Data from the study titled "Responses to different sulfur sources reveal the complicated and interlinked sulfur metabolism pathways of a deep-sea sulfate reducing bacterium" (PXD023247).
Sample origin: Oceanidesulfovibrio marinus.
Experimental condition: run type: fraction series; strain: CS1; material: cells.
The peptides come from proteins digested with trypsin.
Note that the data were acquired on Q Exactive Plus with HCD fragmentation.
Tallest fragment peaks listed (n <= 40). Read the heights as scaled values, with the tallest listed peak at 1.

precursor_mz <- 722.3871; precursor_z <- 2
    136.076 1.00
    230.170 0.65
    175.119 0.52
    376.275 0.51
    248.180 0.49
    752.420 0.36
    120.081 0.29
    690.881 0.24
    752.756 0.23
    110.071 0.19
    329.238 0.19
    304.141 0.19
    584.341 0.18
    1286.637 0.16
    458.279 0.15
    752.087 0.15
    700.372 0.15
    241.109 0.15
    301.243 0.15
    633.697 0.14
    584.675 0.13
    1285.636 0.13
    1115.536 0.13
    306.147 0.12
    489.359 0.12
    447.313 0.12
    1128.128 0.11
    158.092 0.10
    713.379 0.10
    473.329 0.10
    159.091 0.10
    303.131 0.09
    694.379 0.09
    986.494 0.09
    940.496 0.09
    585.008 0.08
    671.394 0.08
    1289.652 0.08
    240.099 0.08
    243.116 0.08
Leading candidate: [TMT6plex]-VEFFTSVTER
Chance of being right: 99%
Other candidates: none
Modified residues: a TMT 6/10/11-plex tag on the N-terminus
Molecular formula: C63[13C]4H103N14[15N]O20
Monoisotopic mass: 1442.7608 Da
Error: -0.8 ppm
Backbone bonds with an ion: 5 of 9
Organism: Oceanidesulfovibrio marinus
Observed mass: 1442.760 Da
Peaks accounted for:
- 175.119: y(1)
- 986.494: y(8)
- 1115.536: y(9)
- 329.238: b(1)
- 458.279: b(2)
- 752.420: b(4)
- 940.496: b(6)
- 158.092: y(1)-NH3
- 301.243: a(1)
- 713.379: prec-H2O 2+
- 120.081: Imm-F
- 230.170: cleaved tag